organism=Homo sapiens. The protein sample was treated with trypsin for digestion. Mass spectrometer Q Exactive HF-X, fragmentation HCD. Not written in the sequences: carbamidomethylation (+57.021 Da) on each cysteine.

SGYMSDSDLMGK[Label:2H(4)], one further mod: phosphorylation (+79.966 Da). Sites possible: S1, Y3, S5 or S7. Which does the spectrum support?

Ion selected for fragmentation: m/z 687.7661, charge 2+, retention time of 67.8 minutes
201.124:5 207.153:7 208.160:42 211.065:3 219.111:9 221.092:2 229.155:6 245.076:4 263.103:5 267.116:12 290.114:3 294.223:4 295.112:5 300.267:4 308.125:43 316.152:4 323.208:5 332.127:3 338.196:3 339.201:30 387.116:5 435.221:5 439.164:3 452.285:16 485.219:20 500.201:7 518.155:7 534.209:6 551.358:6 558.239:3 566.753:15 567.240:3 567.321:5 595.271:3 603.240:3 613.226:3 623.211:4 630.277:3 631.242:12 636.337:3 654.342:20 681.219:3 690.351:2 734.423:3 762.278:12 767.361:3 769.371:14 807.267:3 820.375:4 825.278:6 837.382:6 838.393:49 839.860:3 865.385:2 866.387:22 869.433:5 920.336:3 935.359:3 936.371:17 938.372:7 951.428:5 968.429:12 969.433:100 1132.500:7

The site that agrees with b3 at 308.125, y9^2 at 534.209 and y8 at 936.371 is S5 and not Y3. Ion(s) y6 at 654.342 and y7 at 769.371: match for S5, no match for S7. b3 at 308.125, y9^2 at 534.209 and y8 at 936.371: consistent with S5, not with S1. SGYMS[Phospho]DSDLMGK[Label:2H(4)], with S5 as the site.

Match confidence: 99%
Matched peaks: 208.160 is y2 | 221.092 is int(GY) | 267.116 is int(YM-CO) | 290.114 is b3-H2O | 295.112 is int(YM) | 308.125 is b3 | 316.152 is int(SDL) | 339.201 is y3 | 439.164 is b4 | 452.285 is y4 | 485.219 is y9-H3PO4^2 | 534.209 is y9^2 | 566.753 is y10-H3PO4^2 | 623.211 is b6-H3PO4 | 636.337 is y6-H2O | 654.342 is y6 | 769.371 is y7 | 825.278 is b8-H3PO4 | 838.393 is y8-H3PO4 | 936.371 is y8 | 969.433 is y9-H3PO4 | 1132.500 is y10-H3PO4